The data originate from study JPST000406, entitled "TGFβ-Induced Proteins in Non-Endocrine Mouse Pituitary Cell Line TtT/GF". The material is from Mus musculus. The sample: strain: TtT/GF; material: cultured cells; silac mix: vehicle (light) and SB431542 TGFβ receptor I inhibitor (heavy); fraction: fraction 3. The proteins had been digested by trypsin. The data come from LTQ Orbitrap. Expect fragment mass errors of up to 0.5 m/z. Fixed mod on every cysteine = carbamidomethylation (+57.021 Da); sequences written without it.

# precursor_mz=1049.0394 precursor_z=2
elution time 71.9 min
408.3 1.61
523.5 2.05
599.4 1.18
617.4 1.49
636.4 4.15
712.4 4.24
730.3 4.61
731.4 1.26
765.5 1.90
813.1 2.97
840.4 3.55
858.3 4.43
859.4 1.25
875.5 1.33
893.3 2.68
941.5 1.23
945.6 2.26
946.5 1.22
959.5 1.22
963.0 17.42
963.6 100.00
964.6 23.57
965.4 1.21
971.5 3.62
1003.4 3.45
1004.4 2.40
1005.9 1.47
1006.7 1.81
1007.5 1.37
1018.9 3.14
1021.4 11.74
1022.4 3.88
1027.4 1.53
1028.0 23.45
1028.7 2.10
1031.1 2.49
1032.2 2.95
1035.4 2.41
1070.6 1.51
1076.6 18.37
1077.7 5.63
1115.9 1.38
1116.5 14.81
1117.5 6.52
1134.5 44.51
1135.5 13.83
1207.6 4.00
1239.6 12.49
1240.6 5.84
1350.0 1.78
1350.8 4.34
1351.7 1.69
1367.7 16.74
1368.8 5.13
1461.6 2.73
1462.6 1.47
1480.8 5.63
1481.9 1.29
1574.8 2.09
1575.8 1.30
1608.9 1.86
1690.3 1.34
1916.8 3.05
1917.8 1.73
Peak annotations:
* 408.3 = y3
* 636.4 = y5
* 963.6 = y8
* 1076.6 = y9
* 1239.6 = y10
* 1367.7 = y11
* 1480.8 = y12
* 730.3 = b8
* 858.3 = b9
* 1021.4 = b10
* 1134.5 = b11
* 1461.6 = b14
* 1574.8 = b15
* 1916.8 = b18
* 945.6 = y8-H2O
* 1350.8 = y11-NH3
* 712.4 = b8-H2O
* 840.4 = b9-H2O
* 1003.4 = b10-H2O
* 1116.5 = b11-H2O
* 731.4 = b8+i
* 859.4 = b9+i
* 964.6 = y8+i
* 1022.4 = b10+i
* 1077.7 = y9+i
* 1135.5 = b11+i
* 1240.6 = y10+i
* 1351.7 = y11-NH3+i
* 1368.8 = y11+i
* 1462.6 = b14+i
* 1481.9 = y12+i
* 1575.8 = b15+i
* 1917.8 = b18+i
Interpretation: VAASCGAIQYIPTELDQVR(+6.02)
Probability correct: 99%
Runners-up: none found
Modifications: a heavy SILAC label on R19
Theoretical neutral mass: 2096.0668 Da
Precursor error: -1.2 ppm
Bonds covered: 9 of 18
Taxon: Mus musculus
Measured neutral mass: 2096.064 Da